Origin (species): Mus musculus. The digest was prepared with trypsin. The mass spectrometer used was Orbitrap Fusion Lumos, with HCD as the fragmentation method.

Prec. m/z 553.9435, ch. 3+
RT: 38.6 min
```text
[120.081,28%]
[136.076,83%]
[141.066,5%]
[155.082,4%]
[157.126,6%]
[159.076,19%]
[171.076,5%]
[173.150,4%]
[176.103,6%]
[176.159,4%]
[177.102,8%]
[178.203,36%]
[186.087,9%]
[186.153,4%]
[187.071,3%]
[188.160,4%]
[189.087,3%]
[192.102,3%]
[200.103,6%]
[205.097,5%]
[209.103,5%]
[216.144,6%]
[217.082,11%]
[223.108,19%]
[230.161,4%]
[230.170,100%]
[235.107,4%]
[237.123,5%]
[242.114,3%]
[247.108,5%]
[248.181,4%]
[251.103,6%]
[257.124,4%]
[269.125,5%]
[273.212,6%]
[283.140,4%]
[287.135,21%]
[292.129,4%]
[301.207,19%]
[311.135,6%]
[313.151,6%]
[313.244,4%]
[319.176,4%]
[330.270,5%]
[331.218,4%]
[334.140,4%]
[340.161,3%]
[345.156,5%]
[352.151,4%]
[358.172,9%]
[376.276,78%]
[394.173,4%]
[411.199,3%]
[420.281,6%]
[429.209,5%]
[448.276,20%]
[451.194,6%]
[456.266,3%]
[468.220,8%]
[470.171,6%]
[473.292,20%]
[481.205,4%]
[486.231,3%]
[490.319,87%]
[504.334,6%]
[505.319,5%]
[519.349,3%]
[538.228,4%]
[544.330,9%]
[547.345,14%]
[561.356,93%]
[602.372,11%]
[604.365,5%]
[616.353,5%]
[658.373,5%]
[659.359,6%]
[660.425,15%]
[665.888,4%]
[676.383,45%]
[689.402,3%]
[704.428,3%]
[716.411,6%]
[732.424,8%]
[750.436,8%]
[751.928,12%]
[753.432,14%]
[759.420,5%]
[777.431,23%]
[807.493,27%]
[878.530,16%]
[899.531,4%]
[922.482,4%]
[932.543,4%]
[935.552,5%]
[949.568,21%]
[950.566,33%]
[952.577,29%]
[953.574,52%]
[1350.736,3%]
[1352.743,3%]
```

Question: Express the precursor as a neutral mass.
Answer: The expression (m/z − 1.00728) × 3 evaluates to 1658.809 Da.

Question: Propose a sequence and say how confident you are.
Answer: {"TGQAAGFSYTDANK(tmt)": 0.99}

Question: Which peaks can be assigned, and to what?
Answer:
ion	m/z
immonium F	120.08
immonium Y	136.08
b2-H2O	141.07
b2	159.08
int(GF-CO)	177.10
int(GQ)	186.09
int(DA)	187.07
int(TD-CO)	189.09
int(QA)	200.10
int(GF)	205.10
int(TD)	217.08
int(SY-CO)	223.11
whole tag	230.17
int(FS)	235.11
int(SY)	251.10
int(GQA)	257.12
b3-H2O	269.13
b3	287.14
int(GFS)	292.13
int(SYT-H2O)	334.14
b4-H2O	340.16
int(SYT)	352.15
b4	358.17
y1	376.28
b5-H2O	411.20
b5	429.21
b6-H2O	468.22
y2-NH3	473.29
b6	486.23
y2	490.32
y3-NH3	544.33
y3	561.36
y4-H2O	658.37
y4-NH3	659.36
y4	676.38
y5-H2O	759.42
y5	777.43
y6-H2O	922.48